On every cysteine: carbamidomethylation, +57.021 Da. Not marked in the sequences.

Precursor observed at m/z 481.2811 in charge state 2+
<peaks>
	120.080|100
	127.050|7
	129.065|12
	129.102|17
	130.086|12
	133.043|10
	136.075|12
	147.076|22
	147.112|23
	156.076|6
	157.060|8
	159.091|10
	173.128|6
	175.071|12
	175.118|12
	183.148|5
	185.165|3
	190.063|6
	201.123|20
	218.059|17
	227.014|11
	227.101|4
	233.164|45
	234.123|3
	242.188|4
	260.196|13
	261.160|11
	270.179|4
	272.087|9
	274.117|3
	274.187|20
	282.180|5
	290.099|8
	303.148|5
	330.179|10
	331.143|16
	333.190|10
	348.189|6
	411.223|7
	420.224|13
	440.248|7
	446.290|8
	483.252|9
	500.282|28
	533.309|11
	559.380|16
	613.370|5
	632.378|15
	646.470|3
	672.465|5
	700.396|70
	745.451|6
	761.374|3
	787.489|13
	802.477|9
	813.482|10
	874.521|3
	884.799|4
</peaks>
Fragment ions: y1 +K (147.112) | y2 +L (260.196) | y5 +LSV (559.380) | y6 +I (672.465) | y7 +D (787.489) | y8 +S (874.521) | b2 +SS (175.071) | b3 +D (290.099) | y1-H2O (129.102) | y1-NH3 (130.086) | y2-H2O (242.188) | b2-H2O (157.060) | b3-H2O (272.087) | a2 (147.076)
Best candidate: SSDILSVLK
Confidence: 0.99
Modified residues: none
Monoisotopic mass: 960.5492 Da
Share of listed intensity explained: 22%
Cleavages seen: 6 of 8
Likely interfering peptide: CGLVLSWK (2+, m/z 481.76): b2 (218.059) | b3 (331.143) | y2 (333.190) | y3 (420.224) | y4 (533.309) | y5 (632.378) | y7 (802.477)

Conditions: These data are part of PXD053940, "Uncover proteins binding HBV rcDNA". The sample derives from Homo sapiens. Sample conditions: strain: HepG2-NTCP-K7; material: cell extract; time: 5 min; extract: streptavidin bead pull-down, urea elution. Proteins were proteolysed with trypsin. MS instrument: Orbitrap Exploris 480 | fragmentation: HCD.